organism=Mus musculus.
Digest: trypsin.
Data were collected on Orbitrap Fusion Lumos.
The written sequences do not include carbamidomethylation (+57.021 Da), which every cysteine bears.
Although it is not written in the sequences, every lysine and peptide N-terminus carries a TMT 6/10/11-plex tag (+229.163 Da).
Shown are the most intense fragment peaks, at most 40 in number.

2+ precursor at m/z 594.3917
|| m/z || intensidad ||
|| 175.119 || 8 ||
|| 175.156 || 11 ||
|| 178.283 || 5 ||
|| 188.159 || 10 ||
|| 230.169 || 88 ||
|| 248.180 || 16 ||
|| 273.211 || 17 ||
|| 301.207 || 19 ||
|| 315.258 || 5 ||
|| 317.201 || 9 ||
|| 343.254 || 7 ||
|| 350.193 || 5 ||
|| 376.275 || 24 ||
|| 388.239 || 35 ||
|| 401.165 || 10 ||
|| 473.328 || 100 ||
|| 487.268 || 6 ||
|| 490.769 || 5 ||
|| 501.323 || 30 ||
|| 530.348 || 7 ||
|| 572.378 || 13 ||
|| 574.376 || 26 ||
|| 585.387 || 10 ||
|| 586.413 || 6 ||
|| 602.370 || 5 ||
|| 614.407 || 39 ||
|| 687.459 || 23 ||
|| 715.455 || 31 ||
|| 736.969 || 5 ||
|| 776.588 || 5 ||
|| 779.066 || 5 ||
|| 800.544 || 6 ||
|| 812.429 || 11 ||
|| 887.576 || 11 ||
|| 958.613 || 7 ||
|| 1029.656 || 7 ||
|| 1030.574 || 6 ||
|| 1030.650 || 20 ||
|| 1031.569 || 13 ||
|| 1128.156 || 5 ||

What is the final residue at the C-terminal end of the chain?
K (lysine).

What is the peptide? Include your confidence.
ASILTPK
Confidence in the match: 0.85
Also possible: anything else (prob. 0.15)

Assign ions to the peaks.
y1 at 376.275, y2 at 473.328, y3 at 574.376, y4 at 687.459, y5 at 800.544, y6 at 887.576, b1 at 301.207, b2 at 388.239, b3 at 501.323, b4 at 614.407, b5 at 715.455, a1 at 273.211, a4 at 586.413, precursor-18(2+) at 585.387, tag ion at 230.169

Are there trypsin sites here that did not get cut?
Missed cleavages: none.

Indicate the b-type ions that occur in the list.
b1, b2, b3, b4 and b5.

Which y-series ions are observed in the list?
y1, y2, y3, y4, y5 and y6.

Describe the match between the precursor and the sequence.
The deviation from the calculated m/z of 594.3918 is -0.2 ppm.